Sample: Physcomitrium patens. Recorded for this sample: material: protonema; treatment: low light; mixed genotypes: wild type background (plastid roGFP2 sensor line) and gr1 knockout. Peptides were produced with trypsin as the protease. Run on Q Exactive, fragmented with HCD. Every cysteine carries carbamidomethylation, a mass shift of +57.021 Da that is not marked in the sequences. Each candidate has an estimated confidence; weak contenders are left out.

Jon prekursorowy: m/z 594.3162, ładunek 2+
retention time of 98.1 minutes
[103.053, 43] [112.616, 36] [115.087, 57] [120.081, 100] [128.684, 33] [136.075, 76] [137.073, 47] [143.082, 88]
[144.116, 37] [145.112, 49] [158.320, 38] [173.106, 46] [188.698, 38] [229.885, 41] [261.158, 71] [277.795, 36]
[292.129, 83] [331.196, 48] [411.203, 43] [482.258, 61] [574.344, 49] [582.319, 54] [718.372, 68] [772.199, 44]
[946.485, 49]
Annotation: 115.09 [a2], 143.08 [b2], 261.16 [y3], 718.37 [y8], 946.49 [y10]
Best hit: AAVDLEASGIGGK
ID confidence: high
Modifications: none | Calculated monoisotopic mass: 1186.6194 Da | Mass error: -1.3 ppm | Share of listed intensity explained: 25% | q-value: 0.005 | Protein match: Vacuolar membrane protease (LOC112292449, A0A2K1JD72) | Species: Physcomitrium patens | Measured neutral mass: 1186.618 Da